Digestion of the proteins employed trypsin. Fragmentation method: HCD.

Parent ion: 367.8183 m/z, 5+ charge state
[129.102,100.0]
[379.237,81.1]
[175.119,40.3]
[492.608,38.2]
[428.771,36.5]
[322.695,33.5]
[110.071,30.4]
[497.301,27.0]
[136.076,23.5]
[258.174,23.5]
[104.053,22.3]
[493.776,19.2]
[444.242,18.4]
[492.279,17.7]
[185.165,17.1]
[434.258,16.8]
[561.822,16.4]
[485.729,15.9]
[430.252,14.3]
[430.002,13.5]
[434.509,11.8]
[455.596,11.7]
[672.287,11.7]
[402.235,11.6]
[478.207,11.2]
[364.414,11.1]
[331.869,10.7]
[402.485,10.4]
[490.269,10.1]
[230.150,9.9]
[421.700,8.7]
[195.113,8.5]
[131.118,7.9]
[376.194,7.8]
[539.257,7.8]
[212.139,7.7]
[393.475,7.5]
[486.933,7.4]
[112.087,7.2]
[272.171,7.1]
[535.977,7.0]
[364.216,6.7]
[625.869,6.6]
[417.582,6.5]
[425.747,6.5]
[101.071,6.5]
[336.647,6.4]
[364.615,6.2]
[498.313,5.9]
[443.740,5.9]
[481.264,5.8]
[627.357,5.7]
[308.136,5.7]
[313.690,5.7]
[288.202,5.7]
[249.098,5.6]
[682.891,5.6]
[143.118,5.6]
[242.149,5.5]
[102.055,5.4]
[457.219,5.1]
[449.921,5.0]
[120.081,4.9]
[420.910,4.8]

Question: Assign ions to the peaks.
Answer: imm(Q) (101.071); imm(E) (102.055); imm(H) (110.071); imm(R-NH3) (112.087); y1 (175.119); b2-H2O (212.139); b2 (230.150); internal LQ (242.149); y4++ (258.174); y5-H2O++ (313.690); y5++ (322.695); y8+++ (331.869); precursor-H2O^5 (364.216); precursor-NH3^5 (364.414); precursor-NH3^5 13C (364.615); y6++ (379.237); y10+++ (417.582); y7++ (428.771); y11+++ (455.596); b8-H2O++ (481.264); b8++ (490.269); y8++ (497.301); y4-NH3 (498.313); y13+++ (535.977); y9++ (561.822); y10++ (625.869); y5-NH3 (627.357); y11++ (682.891)

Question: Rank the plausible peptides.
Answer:
1. TKLQNKEHVIEALRR, 0.99

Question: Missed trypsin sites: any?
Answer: Cleavage was missed after K2, K6 and R14, for a total of 3.

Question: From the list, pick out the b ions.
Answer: b2 and b8.

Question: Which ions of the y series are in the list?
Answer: y1, y4, y5, y6, y7, y8, y9, y10, y11 and y13.